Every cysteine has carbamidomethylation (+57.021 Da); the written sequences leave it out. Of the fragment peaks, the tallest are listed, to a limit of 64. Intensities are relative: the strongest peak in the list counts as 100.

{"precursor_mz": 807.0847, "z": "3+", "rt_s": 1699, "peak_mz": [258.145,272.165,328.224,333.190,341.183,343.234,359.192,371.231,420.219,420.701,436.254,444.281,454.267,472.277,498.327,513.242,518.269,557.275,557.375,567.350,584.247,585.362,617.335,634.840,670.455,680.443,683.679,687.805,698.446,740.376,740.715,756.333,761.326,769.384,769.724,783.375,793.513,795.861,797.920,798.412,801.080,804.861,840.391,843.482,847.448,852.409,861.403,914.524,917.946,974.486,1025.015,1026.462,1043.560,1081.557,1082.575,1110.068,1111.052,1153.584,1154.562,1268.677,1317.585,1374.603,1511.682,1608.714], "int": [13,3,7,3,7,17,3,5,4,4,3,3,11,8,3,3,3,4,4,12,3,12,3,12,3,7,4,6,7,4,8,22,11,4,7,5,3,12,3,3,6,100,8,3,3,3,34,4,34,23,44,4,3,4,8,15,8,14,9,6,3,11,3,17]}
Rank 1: LSGLTLLLPHGYEGQGPEHSSAR
Confidence in the match: 0.99
PTMs: none | Chemical formula: C106H167N31O34 | Theoretical neutral mass: 2418.2292 Da | Explained intensity: 82% | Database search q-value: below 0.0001 | Neutral mass: 2418.232 Da
Peak labels: y3 (333.190), y4 (420.219), y5 (557.275), y7 (783.375), y8 (840.391), y8²⁺ (420.701), y10²⁺ (513.242), y12 (1317.585), y13 (1374.603), y13²⁺ (687.805), y14²⁺ (756.333), y15 (1608.714), y15²⁺ (804.861), y16²⁺ (861.403), y17²⁺ (917.946), y18²⁺ (974.486), y19²⁺ (1025.015), y20²⁺ (1081.557), y21²⁺ (1110.068), y21³⁺ (740.376), y22²⁺ (1153.584), y22³⁺ (769.384), b3 (258.145), b4 (371.231), b5 (472.277), b6 (585.362), b7 (698.446), y15-H2O²⁺ (795.861), b5-H2O (454.267), b6-H2O (567.350), b7-H2O (680.443), b8-H2O (793.513), a4 (343.234), a5 (444.281), a7 (670.455), prec-H2O³⁺ (801.080), LTL internal (328.224), SGLT internal (359.192), PHGYE internal (584.247), y21³⁺ iso1 (740.715), y22³⁺ iso1 (769.724)

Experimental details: Material from Myxococcus xanthus was analysed. Proteolysis was carried out with trypsin. Data were collected with HCD fragmentation on Orbitrap Exploris 480.